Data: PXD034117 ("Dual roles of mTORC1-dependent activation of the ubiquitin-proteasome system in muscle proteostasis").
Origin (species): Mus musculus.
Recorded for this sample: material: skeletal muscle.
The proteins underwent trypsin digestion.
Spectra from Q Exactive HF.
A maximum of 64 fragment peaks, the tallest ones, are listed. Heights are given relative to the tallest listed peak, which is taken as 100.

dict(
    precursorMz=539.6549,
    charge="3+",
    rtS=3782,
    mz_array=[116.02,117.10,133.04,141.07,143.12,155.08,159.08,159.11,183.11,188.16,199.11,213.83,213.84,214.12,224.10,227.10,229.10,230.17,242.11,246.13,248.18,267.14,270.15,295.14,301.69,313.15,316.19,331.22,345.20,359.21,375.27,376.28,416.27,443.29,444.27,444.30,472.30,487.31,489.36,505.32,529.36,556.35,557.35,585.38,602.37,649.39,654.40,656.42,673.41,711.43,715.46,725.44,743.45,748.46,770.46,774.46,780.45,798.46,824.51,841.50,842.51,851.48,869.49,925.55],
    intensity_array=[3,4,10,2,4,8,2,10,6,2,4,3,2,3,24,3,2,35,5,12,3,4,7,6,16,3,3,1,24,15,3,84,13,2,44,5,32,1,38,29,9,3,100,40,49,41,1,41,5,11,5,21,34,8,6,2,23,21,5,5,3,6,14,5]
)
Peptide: [TMT6plex]-DVLPGSAVC[Carbamidomethyl]LK[TMT6plex] (near certain)
Modified residues: a TMT 6/10/11-plex tag on the N-terminus, carbamidomethylation on C9 and a TMT 6/10/11-plex tag on K11; Elemental formula: C66[13C]8H127N15[15N]2O20S; Monoisotopic mass: 1615.9373 Da; Explained intensity: 58%; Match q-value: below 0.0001; Source protein: Titin (Ttn, A2ASS6); Residues: 5104-5114; Order taken from the database: none
Ion assignments:
376.28 → y1
489.36 → y2
649.39 → y3
748.46 → y4
345.20 → b1
444.27 → b2
557.35 → b3
654.40 → b4
711.43 → b5
798.46 → b6
869.49 → b7
780.45 → b6-H2O
851.48 → b7-H2O
416.27 → a2
529.36 → a3
770.46 → a6
841.50 → a7
141.07 → internal SA-H2O
155.08 → internal PG
159.08 → internal SA
224.10 → internal PGS-H2O
242.11 → internal PGS
313.15 → internal PGSA
133.04 → Imm-C(cam)
230.17 → whole tag
Likely interfering peptide: [TMT6plex]-ELLASVTAPEK[TMT6plex] (3+, m/z 539.33): b2 472.30, y2 505.32, b3 585.38, y3 602.37, b4 656.42, y4 673.41, b5 743.45, y5 774.46